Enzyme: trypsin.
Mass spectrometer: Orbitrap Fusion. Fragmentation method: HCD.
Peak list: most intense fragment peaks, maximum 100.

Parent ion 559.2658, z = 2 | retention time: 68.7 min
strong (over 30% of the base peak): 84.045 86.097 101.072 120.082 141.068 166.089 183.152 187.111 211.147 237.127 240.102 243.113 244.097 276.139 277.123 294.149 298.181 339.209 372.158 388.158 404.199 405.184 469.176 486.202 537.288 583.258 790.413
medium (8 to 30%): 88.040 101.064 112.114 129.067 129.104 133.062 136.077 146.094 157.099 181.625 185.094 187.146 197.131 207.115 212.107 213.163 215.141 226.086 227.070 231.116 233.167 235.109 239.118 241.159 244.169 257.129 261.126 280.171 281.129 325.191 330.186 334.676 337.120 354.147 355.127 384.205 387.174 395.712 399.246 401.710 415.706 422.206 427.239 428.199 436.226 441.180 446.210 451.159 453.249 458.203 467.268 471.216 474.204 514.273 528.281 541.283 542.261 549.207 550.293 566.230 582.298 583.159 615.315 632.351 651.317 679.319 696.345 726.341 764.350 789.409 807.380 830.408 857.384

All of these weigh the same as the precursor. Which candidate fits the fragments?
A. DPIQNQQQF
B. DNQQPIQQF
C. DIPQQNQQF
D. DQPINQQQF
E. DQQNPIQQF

Best fit: E
The counts of b and y ions that match are 4 for A, 7 for B, 5 for C, 5 for D and 9 for E.

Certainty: confident
Peak assignments: 166.09 y1, 294.15 y2, 422.21 y3, 632.35 y5, 244.10 b2, 372.16 b3, 486.20 b4, 583.26 b5, 696.35 b6, 276.14 y2-H2O, 277.12 y2-NH3, 404.20 y3-H2O, 405.18 y3-NH3, 226.09 b2-H2O, 227.07 b2-NH3, 354.15 b3-H2O, 355.13 b3-NH3, 469.18 b4-NH3, 566.23 b5-NH3, 679.32 b6-NH3, 807.38 b7-NH3, 88.04 a1, 458.20 a4, 325.19 int NPI, 339.21 int PIQ, 467.27 int PIQQ, 84.05 immonium Q-NH3, 86.10 immonium L/I, 101.07 immonium Q, 120.08 immonium F